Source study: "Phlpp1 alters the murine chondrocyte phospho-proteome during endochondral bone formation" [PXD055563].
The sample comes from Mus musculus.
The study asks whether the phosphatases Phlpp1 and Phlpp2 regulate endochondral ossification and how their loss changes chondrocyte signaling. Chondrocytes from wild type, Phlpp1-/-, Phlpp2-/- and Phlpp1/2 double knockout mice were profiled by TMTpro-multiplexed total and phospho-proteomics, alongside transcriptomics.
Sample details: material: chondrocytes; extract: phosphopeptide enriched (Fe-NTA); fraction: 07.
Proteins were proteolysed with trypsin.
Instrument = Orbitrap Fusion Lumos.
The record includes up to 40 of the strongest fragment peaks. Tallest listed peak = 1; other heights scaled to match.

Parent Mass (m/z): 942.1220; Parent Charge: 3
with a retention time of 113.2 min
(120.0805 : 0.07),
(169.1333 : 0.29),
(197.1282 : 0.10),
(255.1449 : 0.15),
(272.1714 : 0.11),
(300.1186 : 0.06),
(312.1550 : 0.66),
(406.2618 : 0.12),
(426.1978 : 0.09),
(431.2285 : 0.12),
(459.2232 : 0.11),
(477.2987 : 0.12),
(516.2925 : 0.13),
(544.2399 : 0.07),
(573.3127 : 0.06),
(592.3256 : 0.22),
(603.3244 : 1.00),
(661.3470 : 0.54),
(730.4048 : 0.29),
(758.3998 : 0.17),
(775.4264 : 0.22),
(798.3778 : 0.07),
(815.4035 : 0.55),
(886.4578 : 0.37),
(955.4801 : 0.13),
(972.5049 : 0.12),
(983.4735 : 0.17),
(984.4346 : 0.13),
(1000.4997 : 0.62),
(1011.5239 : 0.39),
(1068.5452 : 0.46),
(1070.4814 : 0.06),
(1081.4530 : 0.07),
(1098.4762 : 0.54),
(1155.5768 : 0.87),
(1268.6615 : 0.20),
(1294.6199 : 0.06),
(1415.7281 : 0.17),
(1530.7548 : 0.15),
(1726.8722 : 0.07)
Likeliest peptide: (+304.21)-TC(+47.98)DSPQNPVDFISGPVPDSPFPR
Estimated probability: 0.90
Mods: a TMTpro tag on the N-terminus and trioxidation on C2 | Elemental formula: C117[13C]7H187N29[15N]2O42S | Matched intensity: 65% | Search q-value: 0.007 | Protein match: Ubiquitin carboxyl-terminal hydrolase 10 (Usp10, P52479) | Taxon: Mus musculus | Order not fixed by the main ion series: C2-N7, P8-V9, P15-V16, P17-D18, P20-F21, P22-R23
Marked peaks: y2 = 272.1714, y4 = 516.2925, y5 = 603.3244, y7 = 815.4035, y9 = 1011.5239, y10 = 1068.5452, y11 = 1155.5768, y12 = 1268.6615, y13 = 1415.7281, y14 = 1530.7548, y16 = 1726.8722, b1 = 406.2618, b7 = 1098.4762, y2-NH3 = 255.1449, y7-NH3 = 798.3778, PV-CO internal = 169.1333, PV internal = 197.1282, DSP internal = 300.1186, PVD internal = 312.1550, NPVD internal = 426.1978, PVDF internal = 459.2232, PDSPF internal = 544.2399, immonium F = 120.0805